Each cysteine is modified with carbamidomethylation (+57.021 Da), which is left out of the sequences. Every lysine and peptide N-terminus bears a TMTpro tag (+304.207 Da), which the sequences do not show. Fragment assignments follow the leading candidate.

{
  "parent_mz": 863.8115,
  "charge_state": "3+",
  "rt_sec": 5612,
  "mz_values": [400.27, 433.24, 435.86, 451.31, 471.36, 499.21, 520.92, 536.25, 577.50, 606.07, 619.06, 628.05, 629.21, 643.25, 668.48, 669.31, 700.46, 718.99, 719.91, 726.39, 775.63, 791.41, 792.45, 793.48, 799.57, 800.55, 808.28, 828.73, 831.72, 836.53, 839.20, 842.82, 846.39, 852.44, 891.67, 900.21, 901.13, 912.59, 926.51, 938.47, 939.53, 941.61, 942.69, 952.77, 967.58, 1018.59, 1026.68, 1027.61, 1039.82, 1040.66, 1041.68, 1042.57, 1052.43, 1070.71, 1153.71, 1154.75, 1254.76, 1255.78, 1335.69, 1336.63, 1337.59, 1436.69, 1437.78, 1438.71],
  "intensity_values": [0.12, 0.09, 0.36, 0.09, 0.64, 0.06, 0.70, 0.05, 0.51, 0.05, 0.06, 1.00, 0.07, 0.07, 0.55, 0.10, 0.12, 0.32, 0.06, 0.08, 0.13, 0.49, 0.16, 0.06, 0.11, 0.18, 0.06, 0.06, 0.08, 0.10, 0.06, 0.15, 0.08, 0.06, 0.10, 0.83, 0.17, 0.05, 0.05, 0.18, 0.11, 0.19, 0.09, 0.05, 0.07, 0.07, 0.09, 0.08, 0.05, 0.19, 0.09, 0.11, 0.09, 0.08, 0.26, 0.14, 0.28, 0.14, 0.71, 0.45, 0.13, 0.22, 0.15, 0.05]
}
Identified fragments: {"b10(2+)": 628.05, "b14(2+)": 900.21, "y11": 1335.69, "b8(2+)": 520.92, "b7(2+)": 471.36, "y11(2+)": 668.48, "b9(2+)": 577.50, "y7": 791.41, "y11 M+1": 1336.63, "b6(2+)": 435.86, "y12(2+)": 718.99, "b10": 1254.76, "b9": 1153.71, "y12": 1436.69, "b8": 1040.66, "b7": 941.61, "y8": 938.47, "y7 M+1": 792.45, "y12 M+1": 1437.78, "b10 M+1": 1255.78, "b9 M+1": 1154.75, "y13(2+)": 775.63, "b5(2+)": 400.27, "b4": 700.46, "b5": 799.57, "y8 M+1": 939.53, "b8 M+1": 1041.68, "b1": 433.24, "y9": 1052.43, "b7 M+1": 942.69, "b17-18(2+)": 1018.59, "b10-18(2+)": 619.06, "y4": 536.25}
ID: QPIGVAAVITPWNFPSAM(ox)ITR
Match probability: 99%
Lower-ranked matches: none
Theoretical neutral mass: 2588.4110 Da
Precursor mass error: +0.7 ppm
Intensity explained: 79%
Bond coverage: 12 of 20
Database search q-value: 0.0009
Protein match: Succinate-semialdehyde dehydrogenase, mitochondrial (ALDH5A1, P51649)
Residues: 193-213
Species: Homo sapiens
Stretches of unproven order: P2-G4, P11-W12, P15-A17, M18-R21

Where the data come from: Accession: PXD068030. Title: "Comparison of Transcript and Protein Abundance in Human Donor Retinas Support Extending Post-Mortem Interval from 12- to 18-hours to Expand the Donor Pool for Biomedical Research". The analysed material came from Homo sapiens. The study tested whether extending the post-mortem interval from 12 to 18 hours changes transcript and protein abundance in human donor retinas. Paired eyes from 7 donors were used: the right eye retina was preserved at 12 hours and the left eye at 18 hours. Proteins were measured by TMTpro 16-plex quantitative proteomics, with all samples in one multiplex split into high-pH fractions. Experimental condition: material: retina (macular punch inferior to fovea); mixed in multiplex: post-mortem interval 12 h and 18 h, 7 donors; fraction: high pH fraction 33% acetonitrile. Enzymatic digestion was performed using trypsin. How were the spectra acquired? On Orbitrap Eclipse, using CID. Fragment tolerance: 0.5 m/z.